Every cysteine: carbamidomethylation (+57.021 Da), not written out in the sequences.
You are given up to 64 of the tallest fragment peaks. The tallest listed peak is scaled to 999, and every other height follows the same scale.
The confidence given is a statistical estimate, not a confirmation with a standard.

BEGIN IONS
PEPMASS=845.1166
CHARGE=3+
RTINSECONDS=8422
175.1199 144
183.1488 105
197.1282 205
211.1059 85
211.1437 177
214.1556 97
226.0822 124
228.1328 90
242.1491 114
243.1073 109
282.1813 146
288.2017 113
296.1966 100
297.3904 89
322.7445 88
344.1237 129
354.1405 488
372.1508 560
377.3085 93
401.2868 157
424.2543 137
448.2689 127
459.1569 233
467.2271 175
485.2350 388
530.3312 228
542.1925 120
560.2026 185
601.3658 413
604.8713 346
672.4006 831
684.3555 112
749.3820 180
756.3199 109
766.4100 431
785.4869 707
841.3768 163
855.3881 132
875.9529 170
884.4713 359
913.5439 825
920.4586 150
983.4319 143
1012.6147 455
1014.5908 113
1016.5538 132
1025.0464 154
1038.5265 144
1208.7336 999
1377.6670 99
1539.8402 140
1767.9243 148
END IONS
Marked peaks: {"y1": 175.12, "internal LP-28": 183.15, "internal PV": 197.13, "internal LP": 211.14, "internal QL-28": 214.16, "b2-18": 226.08, "internal VQ": 228.13, "internal QL": 242.15, "internal NQ": 243.11, "internal PLA": 282.18, "y2": 288.20, "internal PVV": 296.20, "b3-18": 354.14, "b3": 372.15, "y3": 401.29, "internal PVVQ": 424.25, "y8-18(2+)": 448.27, "internal PMDD": 459.16, "b4-18": 467.23, "b4": 485.24, "y4": 530.33, "internal PMDDT": 560.20, "y5": 601.37, "y11(2+)": 604.87, "y6": 672.40, "b7-17": 749.38, "b7": 766.41, "y7": 785.49, "y16-17(2+)": 875.95, "y16(2+)": 884.47, "y8": 913.54, "y9": 1012.61, "y19-17(2+)": 1016.55, "y19(2+)": 1025.05, "y11": 1208.73, "y14": 1539.84, "y16": 1767.92}
Top hit: ENQLPLAPMDDTPVVQIAAEILR, 99%
Elemental formula: C111H185N29O36S; Bond coverage: 14 of 22; Neutral mass: 2532.328 Da; Residues whose order the peaks leave open: E1-Q3, P5-A7, P8-M9, D10-T12, P13-V14

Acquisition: Organism of origin: Cricetulus griseus. Protein digestion was performed with trypsin. Instrument: Orbitrap Eclipse; fragmentation: HCD.